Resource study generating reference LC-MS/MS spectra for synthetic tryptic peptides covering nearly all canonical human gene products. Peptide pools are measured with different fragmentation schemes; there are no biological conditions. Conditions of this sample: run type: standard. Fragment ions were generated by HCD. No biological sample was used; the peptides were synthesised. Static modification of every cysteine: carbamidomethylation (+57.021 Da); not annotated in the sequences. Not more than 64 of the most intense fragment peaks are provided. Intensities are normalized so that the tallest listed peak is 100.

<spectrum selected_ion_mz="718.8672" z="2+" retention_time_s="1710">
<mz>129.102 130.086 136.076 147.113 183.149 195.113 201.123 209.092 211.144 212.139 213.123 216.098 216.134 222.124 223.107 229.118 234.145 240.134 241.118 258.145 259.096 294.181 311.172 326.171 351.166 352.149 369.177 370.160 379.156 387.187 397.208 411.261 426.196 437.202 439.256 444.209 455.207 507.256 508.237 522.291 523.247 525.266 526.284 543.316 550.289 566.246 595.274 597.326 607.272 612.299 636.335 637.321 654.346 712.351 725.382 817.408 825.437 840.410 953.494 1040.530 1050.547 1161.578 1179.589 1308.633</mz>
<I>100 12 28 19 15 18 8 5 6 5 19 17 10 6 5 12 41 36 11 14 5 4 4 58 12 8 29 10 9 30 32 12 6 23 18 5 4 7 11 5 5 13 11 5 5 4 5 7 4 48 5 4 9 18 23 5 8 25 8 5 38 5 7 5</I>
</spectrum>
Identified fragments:
129.102 y1-H2O
130.086 y1-NH3
136.076 imm. Y
147.113 y1
183.149 PI-CO internal
201.123 IS internal
211.144 PI internal
216.098 SQ internal
216.134 y2-H2O
229.118 ID internal
234.145 y2
240.134 b2-H2O
241.118 b2-NH3
258.145 b2
326.171 PID internal
369.177 b3-H2O
370.160 b3-NH3
387.187 b3
397.208 y3
439.256 PIDI internal
444.209 DISQ internal
507.256 y4-H2O
508.237 y4-NH3
525.266 y4
526.284 PIDIS internal
595.274 y5-NH3
597.326 b5
612.299 y5
654.346 PIDISQ internal
712.351 b6
725.382 y6
825.437 b7
840.410 y7
953.494 y8
1040.530 b9
1050.547 y9
1161.578 y10-H2O
1179.589 y10
1308.633 y11
Sequence: KEEPIDISQYSK
ID confidence: 0.99
Calculated mass: 1435.7195 Da; Mass error: +0.3 ppm; Share of listed intensity explained: 80%; Backbone bonds with an ion: 11 of 11; Precursor neutral mass: 1435.720 Da; Residues the ladder does not order: none